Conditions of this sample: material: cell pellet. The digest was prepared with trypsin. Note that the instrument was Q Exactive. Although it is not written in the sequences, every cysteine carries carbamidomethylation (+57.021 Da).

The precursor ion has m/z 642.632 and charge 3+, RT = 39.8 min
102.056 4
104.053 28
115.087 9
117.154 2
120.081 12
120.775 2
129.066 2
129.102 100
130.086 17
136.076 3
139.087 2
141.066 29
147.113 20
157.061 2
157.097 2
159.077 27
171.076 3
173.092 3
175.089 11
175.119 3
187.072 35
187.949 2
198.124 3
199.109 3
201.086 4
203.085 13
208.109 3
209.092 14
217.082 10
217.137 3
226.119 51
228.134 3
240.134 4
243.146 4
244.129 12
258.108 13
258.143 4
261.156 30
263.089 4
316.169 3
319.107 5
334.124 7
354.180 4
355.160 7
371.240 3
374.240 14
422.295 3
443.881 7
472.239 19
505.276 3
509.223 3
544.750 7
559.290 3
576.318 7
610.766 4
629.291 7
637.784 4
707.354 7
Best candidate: ADAEKNKDTDMMAMLNK
Assignment confidence: 99%
Molecular formula: C77H132N22O29S3
Theoretical neutral mass: 1924.8693 Da
Matched intensity: 58%
Bonds covered: 10 of 16
Precursor neutral mass: 1924.874 Da
Peak annotations:
129.102: y1-H2O
187.072: b2
261.156: y2
104.053: immonium M
159.077: a2
147.113: y1
130.086: y1-NH3
374.240: y3
258.108: b3
244.129: y2-NH3
544.750: b10^2
576.318: y5
629.291: b6
334.124: MMA internal
707.354: y6
354.180: y6^2
243.146: y2-H2O
102.056: immonium E
559.290: y5-NH3
505.276: y4
316.169: AML internal
371.240: KNK internal